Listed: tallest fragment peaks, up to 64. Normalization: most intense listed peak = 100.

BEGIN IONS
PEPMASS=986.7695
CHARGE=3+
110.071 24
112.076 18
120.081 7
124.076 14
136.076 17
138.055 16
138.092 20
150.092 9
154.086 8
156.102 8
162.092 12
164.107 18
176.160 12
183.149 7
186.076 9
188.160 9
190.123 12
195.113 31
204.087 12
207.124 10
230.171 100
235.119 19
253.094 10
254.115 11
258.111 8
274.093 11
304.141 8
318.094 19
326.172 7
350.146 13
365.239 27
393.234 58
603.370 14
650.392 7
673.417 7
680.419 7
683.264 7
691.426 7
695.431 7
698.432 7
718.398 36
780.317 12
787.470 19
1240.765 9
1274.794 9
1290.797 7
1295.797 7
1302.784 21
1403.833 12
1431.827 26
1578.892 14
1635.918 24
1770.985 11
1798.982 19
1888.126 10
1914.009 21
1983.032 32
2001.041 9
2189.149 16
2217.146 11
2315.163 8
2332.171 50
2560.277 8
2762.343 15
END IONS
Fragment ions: 393.234 b1 +(+229.16)-Y | 603.370 b3 +PL | 718.398 b4 +D | 1302.784 b7 +VQK(+229.16) | 1431.827 b8 +E | 1578.892 b9 +F | 1635.918 b10 +G | 1798.982 b11 +Y | 1914.009 b12 +D | 318.094 y3-H3PO4 | 683.264 y6-H3PO4 | 780.317 y7-H3PO4 | 1983.032 b13-H3PO4 | 2217.146 b15-H3PO4 | 2332.171 b16-H3PO4 | 2560.277 b18-H3PO4 | 365.239 a1 | 1274.794 a7 | 1403.833 a8 | 1770.985 a11 | 207.124 internal PH-CO | 235.119 internal PH | 253.094 internal HD | 326.172 internal PLD | 350.146 internal PHD | 110.071 imm. H | 120.081 imm. F | 136.076 imm. Y | 230.171 cleaved tag
Suggested sequence: (+229.16)-YPLDVQK(+229.16)EFGYDS(+79.97)PHDLDS(+79.97)D
Confidence: secure
Modifications: a TMT 6/10/11-plex tag on the N-terminus, a TMT 6/10/11-plex tag on K7, phosphorylation on S13 and phosphorylation on S19; Monoisotopic mass: 2957.2815 Da; Precursor mass error: +1.7 ppm; Cleavages seen: 9 of 19; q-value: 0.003; Protein match: Probable RNA polymerase II nuclear localization protein SLC7A6OS (SLC7A6OS, Q96CW6); Residues: 290-309; Species: Homo sapiens; Neutral mass: 2957.287 Da; Order taken from the database: P2-L3, V5-K7, S13-D20

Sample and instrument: The sample originates from Homo sapiens. Sample conditions: strain: SPC2 induced pluripotent stem cell line; material: iPSC-derived alveolar epithelial type 2 cells; time: day 113 of differentiation; medium: CK+DCI medium, 3D Matrigel alveolospheres. Digestion of the proteins employed trypsin. Which instrument? Q Exactive HF-X. Charge deconvolution was applied to those fragments whose charge was readable.